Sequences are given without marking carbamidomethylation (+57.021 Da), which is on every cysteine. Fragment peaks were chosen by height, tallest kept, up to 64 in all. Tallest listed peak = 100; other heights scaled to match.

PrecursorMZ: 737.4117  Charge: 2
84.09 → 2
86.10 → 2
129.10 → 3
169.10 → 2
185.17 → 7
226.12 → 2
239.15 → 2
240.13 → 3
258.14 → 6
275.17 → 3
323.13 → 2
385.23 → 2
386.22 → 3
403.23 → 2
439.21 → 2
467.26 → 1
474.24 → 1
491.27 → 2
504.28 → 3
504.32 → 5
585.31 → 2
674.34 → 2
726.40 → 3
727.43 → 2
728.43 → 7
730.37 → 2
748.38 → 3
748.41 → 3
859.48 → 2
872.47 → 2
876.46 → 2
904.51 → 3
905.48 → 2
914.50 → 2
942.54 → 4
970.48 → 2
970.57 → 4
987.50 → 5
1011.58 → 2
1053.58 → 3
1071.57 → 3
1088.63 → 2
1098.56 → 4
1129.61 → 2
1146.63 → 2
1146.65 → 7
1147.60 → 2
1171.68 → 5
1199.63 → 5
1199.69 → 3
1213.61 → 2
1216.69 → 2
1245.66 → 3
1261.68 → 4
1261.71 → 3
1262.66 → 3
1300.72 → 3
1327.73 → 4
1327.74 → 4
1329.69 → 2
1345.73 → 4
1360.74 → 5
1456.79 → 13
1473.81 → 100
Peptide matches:
  LVDNKRPFTQQK (near certain, 99%)
Mass error: -0.8 ppm; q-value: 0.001; Observed mass: 1472.809 Da; Stretches of unproven order: N4-K5, P7-F8
Ions assigned:
84.09 → 2 [?]
86.10 → 2 [?]
129.10 → 3 [y1-H2O]
169.10 → 2 [?]
185.17 → 7 [a2]
226.12 → 2 [?]
239.15 → 2 [?]
240.13 → 3 [?]
258.14 → 6 [y2-NH3]
275.17 → 3 [y2]
323.13 → 2 [?]
385.23 → 2 [?]
386.22 → 3 [?]
403.23 → 2 [y3]
439.21 → 2 [?]
467.26 → 1 [?]
474.24 → 1 [?]
491.27 → 2 [?]
504.28 → 3 [y4]
504.32 → 5 [?]
585.31 → 2 [?]
674.34 → 2 [?]
726.40 → 3 [?]
727.43 → 2 [?]
728.43 → 7 [parent-H2O^2+]
730.37 → 2 [?]
748.38 → 3 [?]
748.41 → 3 [y6]
859.48 → 2 [?]
872.47 → 2 [?]
876.46 → 2 [?]
904.51 → 3 [y7]
905.48 → 2 [?]
914.50 → 2 [?]
942.54 → 4 [?]
970.48 → 2 [?]
970.57 → 4 [b8]
987.50 → 5 [?]
1011.58 → 2 [?]
1053.58 → 3 [b9-H2O]
1071.57 → 3 [b9]
1088.63 → 2 [?]
1098.56 → 4 [?]
1129.61 → 2 [y9-NH3]
1146.63 → 2 [y9]
1146.65 → 7 [?]
1147.60 → 2 [?]
1171.68 → 5 [?]
1199.63 → 5 [b10]
1199.69 → 3 [?]
1213.61 → 2 [?]
1216.69 → 2 [?]
1245.66 → 3 [?]
1261.68 → 4 [y10]
1261.71 → 3 [?]
1262.66 → 3 [?]
1300.72 → 3 [?]
1327.73 → 4 [b11]
1327.74 → 4 [?]
1329.69 → 2 [?]
1345.73 → 4 [?]
1360.74 → 5 [y11]
1456.79 → 13 [?]
1473.81 → 100 [?]

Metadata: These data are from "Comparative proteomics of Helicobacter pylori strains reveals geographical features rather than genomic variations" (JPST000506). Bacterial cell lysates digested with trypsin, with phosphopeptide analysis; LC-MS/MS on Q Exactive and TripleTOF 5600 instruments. Proteolysis was carried out with trypsin.